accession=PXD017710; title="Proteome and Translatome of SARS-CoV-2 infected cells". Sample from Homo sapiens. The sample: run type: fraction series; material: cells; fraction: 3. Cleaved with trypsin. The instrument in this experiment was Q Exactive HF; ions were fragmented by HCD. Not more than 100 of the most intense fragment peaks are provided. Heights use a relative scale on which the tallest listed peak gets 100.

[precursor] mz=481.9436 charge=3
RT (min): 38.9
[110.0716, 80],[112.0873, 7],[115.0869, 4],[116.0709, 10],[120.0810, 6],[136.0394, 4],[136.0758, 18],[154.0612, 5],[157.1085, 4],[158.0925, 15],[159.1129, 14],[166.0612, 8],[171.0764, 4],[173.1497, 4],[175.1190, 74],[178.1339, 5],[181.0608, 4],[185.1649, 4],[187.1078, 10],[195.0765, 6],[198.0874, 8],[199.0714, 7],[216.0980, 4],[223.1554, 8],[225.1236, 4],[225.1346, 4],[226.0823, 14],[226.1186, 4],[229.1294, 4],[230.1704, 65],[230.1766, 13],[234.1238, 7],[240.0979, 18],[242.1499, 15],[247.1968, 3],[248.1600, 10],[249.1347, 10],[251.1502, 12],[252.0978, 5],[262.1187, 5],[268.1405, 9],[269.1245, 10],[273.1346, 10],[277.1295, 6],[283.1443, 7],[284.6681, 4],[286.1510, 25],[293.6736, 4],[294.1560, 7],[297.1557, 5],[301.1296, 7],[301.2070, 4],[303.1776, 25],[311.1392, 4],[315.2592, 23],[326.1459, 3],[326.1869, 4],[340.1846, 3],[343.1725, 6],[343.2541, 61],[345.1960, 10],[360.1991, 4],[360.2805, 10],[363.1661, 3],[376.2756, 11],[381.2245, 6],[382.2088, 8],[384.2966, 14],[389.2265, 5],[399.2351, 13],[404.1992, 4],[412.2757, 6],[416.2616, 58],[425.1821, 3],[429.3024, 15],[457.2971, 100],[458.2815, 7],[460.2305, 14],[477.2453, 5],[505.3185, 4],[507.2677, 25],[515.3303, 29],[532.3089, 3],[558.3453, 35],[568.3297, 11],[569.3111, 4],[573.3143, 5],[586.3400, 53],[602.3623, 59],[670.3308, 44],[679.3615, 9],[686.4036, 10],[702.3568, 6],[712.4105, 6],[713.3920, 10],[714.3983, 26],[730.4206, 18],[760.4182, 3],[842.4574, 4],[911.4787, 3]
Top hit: (+229.16)-LNEQQSVLQR (confidence 99%)
PTMs: a TMT 6/10/11-plex tag on the N-terminus
Molecular formula: C58[13C]4H107N18[15N]O20
Monoisotopic mass: 1442.8044 Da
Share of listed intensity explained: 58%
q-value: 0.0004
Protein: Structural maintenance of chromosomes protein 1A (SMC1A, Q14683)
Organism: Homo sapiens
Residues whose order the peaks leave open: none
Ions assigned:
112.0873  imm. R-NH3
157.1085  y1-H2O
158.0925  y1-NH3
159.1129  internal SV-CO
175.1190  y1
187.1078  internal SV
198.0874  internal QS-H2O
216.0980  internal QS
230.1704  whole tag
242.1499  internal LQ
286.1510  y2-NH3
303.1776  y2
315.2592  a1
343.2541  b1
399.2351  y3-NH3
416.2616  y3
429.3024  a2
457.2971  b2
515.3303  y4
558.3453  a3
568.3297  b3-H2O
569.3111  b3-NH3
586.3400  b3
602.3623  y5
686.4036  a4
712.4105  y6-H2O
713.3920  y6-NH3
714.3983  b4
730.4206  y6
842.4574  b5
911.4787  b6-H2O